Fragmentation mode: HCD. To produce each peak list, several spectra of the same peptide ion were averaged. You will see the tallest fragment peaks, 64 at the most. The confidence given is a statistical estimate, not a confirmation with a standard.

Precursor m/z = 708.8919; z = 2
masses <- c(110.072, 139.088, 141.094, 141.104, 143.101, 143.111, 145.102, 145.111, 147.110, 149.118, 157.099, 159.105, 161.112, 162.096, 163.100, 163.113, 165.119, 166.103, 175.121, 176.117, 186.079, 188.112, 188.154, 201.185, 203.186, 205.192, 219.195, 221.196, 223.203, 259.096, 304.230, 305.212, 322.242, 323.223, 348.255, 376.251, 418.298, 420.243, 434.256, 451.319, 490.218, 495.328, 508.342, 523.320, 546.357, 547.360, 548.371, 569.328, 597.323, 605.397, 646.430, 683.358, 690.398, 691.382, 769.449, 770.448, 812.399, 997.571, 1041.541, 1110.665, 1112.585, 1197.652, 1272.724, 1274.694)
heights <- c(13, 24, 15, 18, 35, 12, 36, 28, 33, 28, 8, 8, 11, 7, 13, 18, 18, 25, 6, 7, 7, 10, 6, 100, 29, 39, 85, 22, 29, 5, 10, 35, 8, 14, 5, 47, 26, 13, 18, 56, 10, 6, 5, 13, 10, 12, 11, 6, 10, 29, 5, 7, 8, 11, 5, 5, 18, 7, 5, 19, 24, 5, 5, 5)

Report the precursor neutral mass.
1415.769 Da; that is (m/z − 1.00728) times 2.

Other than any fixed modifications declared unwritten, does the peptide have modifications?
Yes, this peptide carries an iTRAQ 8-plex tag on the N-terminus, carbamidomethylation on C3 and an iTRAQ 8-plex tag on K7.

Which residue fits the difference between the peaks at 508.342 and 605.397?
Peak-to-peak difference 97.055; matches proline (P), residue mass 97.053.

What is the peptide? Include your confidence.
* (+304.21)-AFC(+57.02)EPGK(+304.21) (99%)

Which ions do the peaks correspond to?
305.212 whole tag, 348.255 a1, 376.251 b1, 451.319 y1, 495.328 a2, 508.342 y2, 523.320 b2, 605.397 y3, 683.358 b3, 812.399 b4, 1041.541 y6

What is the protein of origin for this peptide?
Histidinol-phosphate aminotransferase (hisC, P06986), residues 94 to 100.

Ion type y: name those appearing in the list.
y1, y2, y3 and y6.

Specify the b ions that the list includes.
b1, b2, b3 and b4.